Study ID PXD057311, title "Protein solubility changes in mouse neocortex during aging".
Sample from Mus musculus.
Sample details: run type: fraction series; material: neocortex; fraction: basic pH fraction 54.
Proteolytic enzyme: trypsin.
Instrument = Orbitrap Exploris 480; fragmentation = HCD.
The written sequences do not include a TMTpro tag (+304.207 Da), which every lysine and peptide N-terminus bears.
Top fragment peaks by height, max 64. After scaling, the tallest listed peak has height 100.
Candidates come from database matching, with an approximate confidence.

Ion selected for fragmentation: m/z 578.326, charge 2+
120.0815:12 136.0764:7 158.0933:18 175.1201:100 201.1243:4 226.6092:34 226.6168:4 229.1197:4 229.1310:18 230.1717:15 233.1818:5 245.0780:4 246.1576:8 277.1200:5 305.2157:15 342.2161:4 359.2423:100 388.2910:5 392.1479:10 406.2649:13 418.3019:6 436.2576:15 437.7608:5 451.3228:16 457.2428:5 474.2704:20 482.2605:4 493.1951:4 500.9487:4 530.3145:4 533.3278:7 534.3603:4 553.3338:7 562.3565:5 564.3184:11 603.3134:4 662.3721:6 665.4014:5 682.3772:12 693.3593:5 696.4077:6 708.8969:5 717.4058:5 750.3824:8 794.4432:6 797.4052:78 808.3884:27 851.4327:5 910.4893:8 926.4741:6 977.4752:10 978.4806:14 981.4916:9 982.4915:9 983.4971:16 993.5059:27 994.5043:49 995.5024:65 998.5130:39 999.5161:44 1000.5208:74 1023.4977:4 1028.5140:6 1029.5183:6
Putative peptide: TFEDIAR [0.99]
PTMs: only the fixed ones | Formula: C45[13C]7H83N11[15N]2O16 | Calculated monoisotopic mass: 1154.6256 Da | Bonds covered: 6 of 6 | Organism: Mus musculus | Neutral mass: 1154.637 Da | Stretches of unproven order: none
Assignments:
y1: 175.1201
y2: 246.1576
y3: 359.2423
y4: 474.2704
y5: 603.3134
y6: 750.3824
b1: 406.2649
b2: 553.3338
b3: 682.3772
b4: 797.4052
b5: 910.4893
y1-17: 158.0933
y2-17: 229.1310
y3-17: 342.2161
y4-17: 457.2428
internal FED: 392.1479
imm. F: 120.0815
cleaved tag: 305.2157